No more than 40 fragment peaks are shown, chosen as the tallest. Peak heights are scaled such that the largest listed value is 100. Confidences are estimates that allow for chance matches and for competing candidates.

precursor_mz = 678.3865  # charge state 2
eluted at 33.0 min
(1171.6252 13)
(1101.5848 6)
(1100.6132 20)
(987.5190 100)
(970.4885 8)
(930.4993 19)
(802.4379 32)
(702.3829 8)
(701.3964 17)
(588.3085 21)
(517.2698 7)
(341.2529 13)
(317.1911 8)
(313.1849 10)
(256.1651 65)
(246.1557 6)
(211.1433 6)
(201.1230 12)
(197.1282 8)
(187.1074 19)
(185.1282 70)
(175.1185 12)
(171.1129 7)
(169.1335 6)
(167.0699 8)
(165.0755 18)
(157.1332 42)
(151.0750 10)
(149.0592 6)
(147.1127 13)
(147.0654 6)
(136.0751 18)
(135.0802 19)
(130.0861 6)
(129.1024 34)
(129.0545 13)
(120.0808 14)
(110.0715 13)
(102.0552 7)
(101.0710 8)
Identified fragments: y1+ +R = 175.12, y2+ +A = 246.16, y3+ +A = 317.19, y5+ +AE = 517.27, y6+ +A = 588.31, y7+ +L = 701.40, y8+ +T = 802.44, y9+ +Q = 930.50, y10+ +G = 987.52, y11+ +I = 1100.61, b2+ +IA = 185.13, b3+ +A = 256.17, y10-NH3+ = 970.49, a2+ = 157.13, internal IG = 171.11, internal AAIG = 313.18, Q immonium = 101.07, E immonium = 102.06
Plausible peptides: {"IAAIGQTLAAEAAR": "99%"}
Elemental formula: C58H102N18O19
Monoisotopic mass: 1354.7569 Da
Precursor error: +1.2 ppm
Intensity explained: 63%
Bonds covered: 11 of 13
Species: Pseudoramibacter alactolyticus
Observed mass: 1354.758 Da

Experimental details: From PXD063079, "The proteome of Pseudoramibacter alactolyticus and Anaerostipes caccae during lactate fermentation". The study's record names Anaerostipes caccae and Pseudoramibacter alactolyticus. Sample conditions: material: cells; time: mid-exponential phase. For digestion, trypsin was used. The instrument was Q Exactive, and the fragmentation method was HCD.